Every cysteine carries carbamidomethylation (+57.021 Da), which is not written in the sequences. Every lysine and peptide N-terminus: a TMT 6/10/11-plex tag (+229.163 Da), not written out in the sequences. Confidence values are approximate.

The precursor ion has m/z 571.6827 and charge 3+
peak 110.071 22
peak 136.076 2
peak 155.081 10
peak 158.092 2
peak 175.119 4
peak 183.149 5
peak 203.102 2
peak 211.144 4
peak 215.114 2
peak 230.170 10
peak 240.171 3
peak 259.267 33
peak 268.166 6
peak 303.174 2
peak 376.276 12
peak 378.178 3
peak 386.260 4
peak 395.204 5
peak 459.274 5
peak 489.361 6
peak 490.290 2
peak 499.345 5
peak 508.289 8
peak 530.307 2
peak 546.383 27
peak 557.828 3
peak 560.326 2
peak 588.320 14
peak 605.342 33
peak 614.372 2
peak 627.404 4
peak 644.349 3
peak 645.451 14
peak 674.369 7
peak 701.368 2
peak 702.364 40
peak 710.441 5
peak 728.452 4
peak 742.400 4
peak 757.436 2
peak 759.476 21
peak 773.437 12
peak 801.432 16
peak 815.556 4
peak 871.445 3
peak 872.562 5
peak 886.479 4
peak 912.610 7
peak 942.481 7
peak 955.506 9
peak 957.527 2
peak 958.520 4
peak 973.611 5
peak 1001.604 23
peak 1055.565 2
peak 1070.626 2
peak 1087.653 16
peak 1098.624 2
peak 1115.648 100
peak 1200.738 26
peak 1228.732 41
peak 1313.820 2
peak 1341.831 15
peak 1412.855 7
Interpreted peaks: 376.276 y1 +K, 489.361 y2 +L, 546.383 y3 +G, 645.451 y4 +V, 815.556 y6 +GI, 912.610 y7 +P, 459.274 b3 +AGT, 588.320 b4 +E, 702.364 b5 +N, 801.432 b6 +V, 955.506 b8 +PG, 560.326 a4, 674.369 a5, 773.437 a6, 268.166 PGI internal, 230.170 whole tag
What it could be:
1. AGTENVPGIVGLK, probability 0.99
Molecular formula: C71[13C]8H135N17[15N]2O22; Explained intensity: 29%; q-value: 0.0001; Protein: Putative cysteine desulfurase IscS 1 (iscS1, O34599); Precursor neutral mass: 1712.026 Da; Residues whose order the peaks leave open: A1-T3
Probable second peptide in the scan: GKDLENIIAEHPLYGR (4+), giving 175.119 y1, 395.204 y3, 508.289 y4, 605.342 y5, 742.400 y6, 759.476 b3, 871.445 y7, 872.562 b4, 942.481 y8, 1001.604 b5, 1055.565 y9, 1115.648 b6, 1228.732 b7, 1412.855 b9

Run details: Sample from Bacillus subtilis PY79. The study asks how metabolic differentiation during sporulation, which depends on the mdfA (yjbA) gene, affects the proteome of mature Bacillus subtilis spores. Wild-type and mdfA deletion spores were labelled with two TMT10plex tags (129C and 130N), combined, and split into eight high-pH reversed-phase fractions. Proteolysis was carried out with trypsin. Mass spectrometer: Orbitrap Fusion.